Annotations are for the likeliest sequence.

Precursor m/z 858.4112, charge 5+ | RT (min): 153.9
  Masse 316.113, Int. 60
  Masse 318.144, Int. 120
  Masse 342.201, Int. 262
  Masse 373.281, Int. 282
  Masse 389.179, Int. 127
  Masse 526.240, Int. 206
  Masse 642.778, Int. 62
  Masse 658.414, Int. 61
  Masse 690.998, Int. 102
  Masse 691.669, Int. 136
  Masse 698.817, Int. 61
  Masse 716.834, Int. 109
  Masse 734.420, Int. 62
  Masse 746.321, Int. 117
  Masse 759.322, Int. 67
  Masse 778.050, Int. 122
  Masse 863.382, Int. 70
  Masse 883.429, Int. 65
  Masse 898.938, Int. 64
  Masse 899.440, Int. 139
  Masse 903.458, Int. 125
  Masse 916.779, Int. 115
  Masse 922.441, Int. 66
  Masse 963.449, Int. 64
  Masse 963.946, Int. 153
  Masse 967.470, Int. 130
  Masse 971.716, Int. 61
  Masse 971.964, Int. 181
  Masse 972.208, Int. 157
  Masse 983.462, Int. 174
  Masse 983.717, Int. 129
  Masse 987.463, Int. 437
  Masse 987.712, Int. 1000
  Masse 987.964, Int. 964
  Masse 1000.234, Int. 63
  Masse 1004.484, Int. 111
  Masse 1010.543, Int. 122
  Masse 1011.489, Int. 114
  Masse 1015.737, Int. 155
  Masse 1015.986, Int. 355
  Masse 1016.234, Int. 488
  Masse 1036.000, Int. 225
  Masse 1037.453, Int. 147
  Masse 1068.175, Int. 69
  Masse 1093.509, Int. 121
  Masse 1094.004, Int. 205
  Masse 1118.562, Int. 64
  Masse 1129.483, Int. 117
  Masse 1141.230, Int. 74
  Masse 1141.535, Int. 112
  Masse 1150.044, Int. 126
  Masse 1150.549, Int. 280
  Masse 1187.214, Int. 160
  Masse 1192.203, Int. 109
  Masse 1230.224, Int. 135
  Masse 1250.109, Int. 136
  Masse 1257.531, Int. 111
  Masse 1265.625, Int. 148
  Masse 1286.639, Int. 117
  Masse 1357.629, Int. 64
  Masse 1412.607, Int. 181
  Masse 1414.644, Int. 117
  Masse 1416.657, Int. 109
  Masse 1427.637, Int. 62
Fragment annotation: y_3 373.281, y_6 658.414, y_11 1265.625, y_15²⁺ 898.938, y_16²⁺ 967.470, y_17²⁺ 1036.000, y_17³⁺ 690.998, y_18²⁺ 1093.509, y_19²⁺ 1150.044, y_21²⁺ 1250.109, b_3 342.201, y_19-NH3²⁺ 1141.535, y_18²⁺ iso1 1094.004, y_19²⁺ iso1 1150.549
Proposed sequence: VELPYGAHGYSGFYTFSLLDHHYRPDM(+15.99)TTEEGLDLLK
Posterior probability: 0.90
Calculated mass: 4287.0259 Da
Precursor error: -1.5 ppm
Matched intensity: 22%
Bonds covered: 10 of 36
Protein match: Proteasome subunit beta type-4 (PRE1, P22141)
Location: 126-162
Protein's organism: Saccharomyces cerevisiae
Observed mass: 4287.020 Da

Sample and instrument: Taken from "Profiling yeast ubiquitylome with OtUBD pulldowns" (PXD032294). Taxonomy: Saccharomyces cerevisiae. Sample conditions: material: whole cell lysate, affinity pulldown eluate; medium: YPD; time: mid-exponential phase. Proteins were cut into peptides with trypsin. Acquired on Q Exactive.